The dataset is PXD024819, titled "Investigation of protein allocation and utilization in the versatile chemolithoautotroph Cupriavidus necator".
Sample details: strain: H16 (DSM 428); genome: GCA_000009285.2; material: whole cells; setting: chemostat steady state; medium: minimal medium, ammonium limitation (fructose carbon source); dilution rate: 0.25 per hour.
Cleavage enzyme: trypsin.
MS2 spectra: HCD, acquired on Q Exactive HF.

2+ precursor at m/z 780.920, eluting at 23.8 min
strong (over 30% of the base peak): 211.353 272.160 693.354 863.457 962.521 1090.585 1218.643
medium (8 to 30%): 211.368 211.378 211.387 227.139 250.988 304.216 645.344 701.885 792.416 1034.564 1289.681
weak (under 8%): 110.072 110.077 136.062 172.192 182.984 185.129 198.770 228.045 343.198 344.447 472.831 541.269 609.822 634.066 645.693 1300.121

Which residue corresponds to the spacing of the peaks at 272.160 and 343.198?
The gap amounts to 71.038; the matching residue is alanine (A) at residue mass 71.037.

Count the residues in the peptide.
A total of 16 residues.

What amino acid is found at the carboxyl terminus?
The residue is lysine (K).

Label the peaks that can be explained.
y6	693.354
y7	792.416
y8	863.457
y9	962.521
y11	1090.585
y12	1218.643
y12++	609.822
y13	1289.681
y13++	645.344
y14++	701.885
b3	272.160
b4	343.198
int AL	185.129

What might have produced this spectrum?
SALAQGAVAVSTSDRK
Assignment confidence: 0.99

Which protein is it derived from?
Glycerol-3-phosphate responsive antiterminator (H16_B1196, Q0K1Y7), residues 168 to 183.